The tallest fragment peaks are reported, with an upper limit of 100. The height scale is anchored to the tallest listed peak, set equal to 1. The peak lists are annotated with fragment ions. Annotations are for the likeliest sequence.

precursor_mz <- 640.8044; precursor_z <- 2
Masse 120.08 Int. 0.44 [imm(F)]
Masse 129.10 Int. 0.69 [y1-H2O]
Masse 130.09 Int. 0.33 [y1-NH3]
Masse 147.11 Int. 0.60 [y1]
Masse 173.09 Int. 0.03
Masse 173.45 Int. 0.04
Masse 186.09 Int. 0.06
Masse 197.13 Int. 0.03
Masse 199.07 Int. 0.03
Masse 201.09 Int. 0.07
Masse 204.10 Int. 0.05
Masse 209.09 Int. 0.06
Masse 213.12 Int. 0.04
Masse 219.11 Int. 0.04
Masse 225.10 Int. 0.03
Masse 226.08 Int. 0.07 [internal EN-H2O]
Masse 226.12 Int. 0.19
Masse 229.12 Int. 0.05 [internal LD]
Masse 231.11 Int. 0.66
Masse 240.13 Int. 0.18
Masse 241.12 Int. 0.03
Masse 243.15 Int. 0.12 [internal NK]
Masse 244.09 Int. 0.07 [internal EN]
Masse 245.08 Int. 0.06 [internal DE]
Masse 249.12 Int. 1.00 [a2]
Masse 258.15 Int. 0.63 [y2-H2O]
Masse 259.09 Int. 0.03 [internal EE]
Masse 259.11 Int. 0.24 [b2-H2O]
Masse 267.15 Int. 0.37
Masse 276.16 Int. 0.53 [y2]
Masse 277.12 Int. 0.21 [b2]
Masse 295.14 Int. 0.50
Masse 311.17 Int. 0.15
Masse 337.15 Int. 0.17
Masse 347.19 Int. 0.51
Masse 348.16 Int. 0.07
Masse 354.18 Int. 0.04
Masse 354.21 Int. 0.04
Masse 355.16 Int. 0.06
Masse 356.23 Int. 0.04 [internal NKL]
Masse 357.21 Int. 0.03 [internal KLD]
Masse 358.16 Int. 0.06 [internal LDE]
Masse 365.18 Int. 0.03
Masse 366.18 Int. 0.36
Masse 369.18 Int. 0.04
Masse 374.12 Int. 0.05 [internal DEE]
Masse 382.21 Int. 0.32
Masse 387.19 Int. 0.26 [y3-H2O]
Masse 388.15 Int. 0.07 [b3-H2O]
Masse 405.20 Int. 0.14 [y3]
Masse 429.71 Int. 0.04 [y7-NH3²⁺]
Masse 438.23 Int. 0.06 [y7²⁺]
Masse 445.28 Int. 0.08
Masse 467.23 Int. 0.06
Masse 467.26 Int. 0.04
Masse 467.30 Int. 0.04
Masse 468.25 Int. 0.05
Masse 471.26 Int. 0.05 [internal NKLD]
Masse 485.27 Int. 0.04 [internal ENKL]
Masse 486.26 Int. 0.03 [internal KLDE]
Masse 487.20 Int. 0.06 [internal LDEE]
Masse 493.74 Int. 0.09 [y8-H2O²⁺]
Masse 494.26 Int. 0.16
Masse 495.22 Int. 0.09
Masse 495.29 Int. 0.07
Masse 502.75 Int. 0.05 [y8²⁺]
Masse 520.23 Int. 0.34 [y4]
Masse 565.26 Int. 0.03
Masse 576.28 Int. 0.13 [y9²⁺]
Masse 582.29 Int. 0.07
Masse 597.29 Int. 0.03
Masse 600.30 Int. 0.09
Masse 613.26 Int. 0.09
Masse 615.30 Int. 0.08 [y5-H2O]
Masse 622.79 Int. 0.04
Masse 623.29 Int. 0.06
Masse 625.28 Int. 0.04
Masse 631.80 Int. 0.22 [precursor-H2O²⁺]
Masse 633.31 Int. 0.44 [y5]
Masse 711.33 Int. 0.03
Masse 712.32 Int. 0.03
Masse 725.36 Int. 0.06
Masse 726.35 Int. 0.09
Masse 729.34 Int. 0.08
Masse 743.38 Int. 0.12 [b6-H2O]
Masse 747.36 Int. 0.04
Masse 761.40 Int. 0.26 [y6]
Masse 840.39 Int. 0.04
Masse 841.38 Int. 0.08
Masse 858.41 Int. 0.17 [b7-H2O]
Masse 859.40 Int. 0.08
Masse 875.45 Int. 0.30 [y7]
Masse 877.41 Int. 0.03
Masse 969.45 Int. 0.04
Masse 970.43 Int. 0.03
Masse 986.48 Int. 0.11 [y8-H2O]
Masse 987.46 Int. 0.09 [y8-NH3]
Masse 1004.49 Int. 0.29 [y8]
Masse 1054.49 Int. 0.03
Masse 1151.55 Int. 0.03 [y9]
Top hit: EFENKLDEEK (99%)
Explained intensity: 60%
Backbone bonds with an ion: 9 of 9
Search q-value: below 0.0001
Source protein: Ribonuclease Y (rny, Q8RHT2)
Species: Fusobacterium nucleatum

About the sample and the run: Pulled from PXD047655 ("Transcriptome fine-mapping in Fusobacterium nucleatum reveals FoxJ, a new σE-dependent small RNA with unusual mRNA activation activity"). The sample was taken from Fusobacterium nucleatum subsp. nucleatum ATCC 23726. Enzyme used for proteolysis: trypsin. Fragmentation: HCD; instrument: Orbitrap Fusion.